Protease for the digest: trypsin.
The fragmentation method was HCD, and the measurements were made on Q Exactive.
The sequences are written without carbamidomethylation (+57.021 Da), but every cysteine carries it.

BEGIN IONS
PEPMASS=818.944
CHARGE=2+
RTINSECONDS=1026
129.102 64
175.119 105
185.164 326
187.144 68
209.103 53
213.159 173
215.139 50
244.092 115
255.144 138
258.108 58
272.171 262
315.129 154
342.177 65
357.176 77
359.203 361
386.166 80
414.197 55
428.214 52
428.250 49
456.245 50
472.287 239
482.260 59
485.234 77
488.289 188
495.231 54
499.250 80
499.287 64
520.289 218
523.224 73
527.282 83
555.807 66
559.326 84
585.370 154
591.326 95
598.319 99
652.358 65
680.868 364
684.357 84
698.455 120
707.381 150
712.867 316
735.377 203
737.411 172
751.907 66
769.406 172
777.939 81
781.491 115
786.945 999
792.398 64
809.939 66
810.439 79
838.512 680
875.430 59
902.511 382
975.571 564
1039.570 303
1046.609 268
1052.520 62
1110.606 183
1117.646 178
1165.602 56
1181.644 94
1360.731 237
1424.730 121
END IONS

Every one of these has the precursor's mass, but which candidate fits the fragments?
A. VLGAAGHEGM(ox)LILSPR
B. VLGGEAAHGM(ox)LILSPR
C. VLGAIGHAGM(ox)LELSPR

Option B.

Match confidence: 99%
What each peak is: y1 175.119; y2 272.171; y3 359.203; y4 472.287; y5 585.370; y6 698.455; y8 902.511; y9 1039.570; y9++ 520.289; y10 1110.606; y10++ 555.807; y11 1181.644; y11++ 591.326; y13++ 684.357; y14 1424.730; y14++ 712.867; y15++ 769.406; b2 213.159; b5 456.245; b6 527.282; b7 598.319; b8 735.377; b9 792.398; b11 1052.520; b12 1165.602; y2-NH3 255.144; y3-NH3 342.177; y7-CH4SO 781.491; y8-CH4SO 838.512; y9-CH4SO 975.571; y9-CH4SO++ 488.289; y10-CH4SO 1046.609; y11-CH4SO 1117.646; y11-CH4SO++ 559.326; y13-CH4SO++ 652.358; y14-CH4SO 1360.731; y14-CH4SO++ 680.868; y15-CH4SO++ 737.411; b10-CH4SO 875.430; a2 185.164; a5 428.250; a6 499.287; a8 707.381; p-CH4SO++ 786.945; p-H2O++ 809.939; internal-AH 209.103; internal-GGE 244.092; internal-GEA 258.108; internal-GGEA 315.129; internal-LGGE 357.176; p-H2O++ iso1 810.439